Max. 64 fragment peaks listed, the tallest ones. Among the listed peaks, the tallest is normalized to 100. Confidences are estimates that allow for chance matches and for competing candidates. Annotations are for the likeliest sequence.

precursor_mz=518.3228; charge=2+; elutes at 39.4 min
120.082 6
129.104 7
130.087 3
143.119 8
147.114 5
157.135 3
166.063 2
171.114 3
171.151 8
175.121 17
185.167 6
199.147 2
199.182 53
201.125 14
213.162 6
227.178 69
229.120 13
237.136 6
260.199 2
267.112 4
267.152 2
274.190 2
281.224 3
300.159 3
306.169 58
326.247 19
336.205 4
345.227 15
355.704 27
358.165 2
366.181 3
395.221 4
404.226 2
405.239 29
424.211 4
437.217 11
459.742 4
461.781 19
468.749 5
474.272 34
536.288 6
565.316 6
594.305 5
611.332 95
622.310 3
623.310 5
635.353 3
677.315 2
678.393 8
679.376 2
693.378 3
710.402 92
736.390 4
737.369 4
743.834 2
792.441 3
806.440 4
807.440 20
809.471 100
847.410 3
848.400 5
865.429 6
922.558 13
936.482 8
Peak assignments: 809.471 (y7); 611.332 (y5); 710.402 (y6); 227.178 (b2); 306.169 (y5++); 199.182 (a2); 474.272 (y4); 405.239 (y7++); 355.704 (y6++); 461.781 (y8++); 326.247 (b3); 175.121 (y1); 345.227 (y3); 922.558 (y8); 437.217 (internal VHEA); 171.151 (internal VV-CO); 143.119 (internal AV-CO); 213.162 (internal LV); 185.167 (internal LV-CO); 237.136 (internal VH); 594.305 (y5-NH3); 267.112 (internal HE); 336.205 (internal VVH); 366.181 (internal VHE); 171.114 (internal AV); 792.441 (y7-NH3); 693.378 (y6-NH3); 300.159 (internal EAV); 274.190 (y2); 199.147 (internal VV)
Sequence: LLVVHEAVR (99%)
Formula: C47H82N14O12; Calculated mass: 1034.6237 Da; Error: +7.1 ppm; Intensity explained: 80%; Residues the ladder does not order: none

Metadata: Proteins were subjected to digestion with trypsin. Mass spectrometer: Orbitrap Fusion Lumos. Fragmentation method: HCD.